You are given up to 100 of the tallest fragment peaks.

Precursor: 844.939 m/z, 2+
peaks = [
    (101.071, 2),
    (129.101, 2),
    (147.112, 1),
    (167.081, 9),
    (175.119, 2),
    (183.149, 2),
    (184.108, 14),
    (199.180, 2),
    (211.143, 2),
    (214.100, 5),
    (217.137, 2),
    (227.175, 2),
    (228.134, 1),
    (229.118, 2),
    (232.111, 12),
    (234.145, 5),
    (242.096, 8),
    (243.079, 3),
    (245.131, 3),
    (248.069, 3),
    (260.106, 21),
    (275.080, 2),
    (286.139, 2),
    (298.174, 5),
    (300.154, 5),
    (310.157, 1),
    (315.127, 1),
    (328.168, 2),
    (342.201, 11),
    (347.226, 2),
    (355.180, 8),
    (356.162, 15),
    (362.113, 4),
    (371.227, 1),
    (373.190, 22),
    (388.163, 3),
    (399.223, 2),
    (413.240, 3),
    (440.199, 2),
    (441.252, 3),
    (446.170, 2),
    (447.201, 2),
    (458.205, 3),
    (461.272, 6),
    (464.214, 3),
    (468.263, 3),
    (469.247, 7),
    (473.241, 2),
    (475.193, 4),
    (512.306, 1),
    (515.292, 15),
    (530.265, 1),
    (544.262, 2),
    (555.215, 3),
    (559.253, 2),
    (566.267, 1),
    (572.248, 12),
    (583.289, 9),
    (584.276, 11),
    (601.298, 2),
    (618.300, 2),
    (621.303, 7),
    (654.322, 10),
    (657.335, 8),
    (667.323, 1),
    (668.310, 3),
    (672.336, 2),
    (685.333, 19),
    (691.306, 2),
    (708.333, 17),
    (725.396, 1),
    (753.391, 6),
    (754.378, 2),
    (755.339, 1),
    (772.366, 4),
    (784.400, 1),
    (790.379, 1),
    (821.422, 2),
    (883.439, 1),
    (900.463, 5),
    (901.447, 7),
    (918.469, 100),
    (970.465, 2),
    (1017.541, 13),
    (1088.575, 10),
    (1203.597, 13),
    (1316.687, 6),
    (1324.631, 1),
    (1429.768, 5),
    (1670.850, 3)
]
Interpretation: QMLLDAVPLSC[Carbamidomethyl]NISK
Confidence: very high
Mods: carbamidomethylation on C11
Chemical formula: C72H125N19O23S2
Calculated mass: 1687.8637 Da
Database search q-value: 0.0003
Observed mass: 1687.863 Da
Assignments:
  101.071 a1
  129.101 y1-H2O
  147.112 y1
  183.149 internal-PL-CO
  199.180 internal-LL-CO
  211.143 internal-PL
  217.137 internal-ML-CO
  227.175 internal-LL
  228.134 internal-NI
  229.118 internal-LD
  232.111 a2
  234.145 y2
  242.096 b2-H2O
  243.079 b2-NH3
  245.131 internal-ML
  248.069 internal-SC[Carbamidomethyl]
  260.106 b2
  275.080 internal-C[Carbamidomethyl]N
  286.139 internal-DAV
  298.174 internal-PLS
  300.154 internal-LDA
  342.201 internal-LLD
  347.226 y3
  355.180 b3-H2O
  356.162 b3-NH3
  362.113 internal-SC[Carbamidomethyl]N
  373.190 b3
  388.163 internal-C[Carbamidomethyl]NI
  399.223 internal-LDAV
  413.240 internal-LLDA
  458.205 internal-PLSC[Carbamidomethyl]
  461.272 y4
  468.263 b4-H2O
  469.247 b4-NH3
  473.241 internal-MLLD
  475.193 internal-LSC[Carbamidomethyl]N
  572.248 internal-PLSC[Carbamidomethyl]N
  583.289 b5-H2O
  584.276 b5-NH3
  601.298 b5
  621.303 y5
  654.322 b6-H2O
  672.336 b6
  685.333 internal-PLSC[Carbamidomethyl]NI
  691.306 y6-NH3
  708.333 y6
  753.391 b7-H2O
  754.378 b7-NH3
  821.422 y7
  900.463 y8-H2O
  901.447 y8-NH3
  918.469 y8
  1017.541 y9
  1088.575 y10
  1203.597 y11
  1316.687 y12
  1324.631 b12-H2O
  1429.768 y13

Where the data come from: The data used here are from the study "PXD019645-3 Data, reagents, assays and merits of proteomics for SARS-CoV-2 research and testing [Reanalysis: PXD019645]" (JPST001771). Sample details: material: cells. Proteolysis was carried out with trypsin. Source instrument: Orbitrap Fusion Lumos.